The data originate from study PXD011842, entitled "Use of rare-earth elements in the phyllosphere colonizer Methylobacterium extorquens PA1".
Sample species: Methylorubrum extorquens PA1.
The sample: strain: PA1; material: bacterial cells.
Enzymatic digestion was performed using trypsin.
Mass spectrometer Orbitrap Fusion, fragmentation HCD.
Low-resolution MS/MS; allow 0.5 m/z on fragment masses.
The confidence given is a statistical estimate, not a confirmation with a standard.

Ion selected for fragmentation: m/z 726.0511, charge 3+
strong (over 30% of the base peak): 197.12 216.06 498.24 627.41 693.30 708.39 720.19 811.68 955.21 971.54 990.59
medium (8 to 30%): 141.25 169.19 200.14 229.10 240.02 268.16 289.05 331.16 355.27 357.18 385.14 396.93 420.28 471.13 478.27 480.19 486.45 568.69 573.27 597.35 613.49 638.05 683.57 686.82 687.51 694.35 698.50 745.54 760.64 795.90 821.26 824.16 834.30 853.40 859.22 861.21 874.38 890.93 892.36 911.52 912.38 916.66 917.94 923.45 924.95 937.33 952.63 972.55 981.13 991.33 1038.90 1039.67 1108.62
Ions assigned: a2 at 169.19, b2 at 197.12, b3 at 268.16, y3 at 289.05, b4 at 355.27, b10^2 at 478.27, y9^2 at 486.45, y20^3 at 693.30, precursor-H2O^3 at 720.19, y7 at 745.54, y15^2 at 811.68, y16^2 at 861.21, y8 at 874.38, y17^2 at 911.52, y18^2 at 955.21, y9 at 971.54, y9+i at 972.55, y19^2 at 990.59, y20^2 at 1038.90, y10 at 1108.62
Best hit: VPASTVTQGNLHPETLIEGGR [99%]
Elemental formula: C93H154N28O32
Monoisotopic mass: 2175.1284 Da
Error: +1.4 ppm
Matched intensity: 45%
Protein match: Uroporphyrinogen decarboxylase (hemE, A0AAX3WLZ1)
Organism: Methylorubrum extorquens
Precursor neutral mass: 2175.131 Da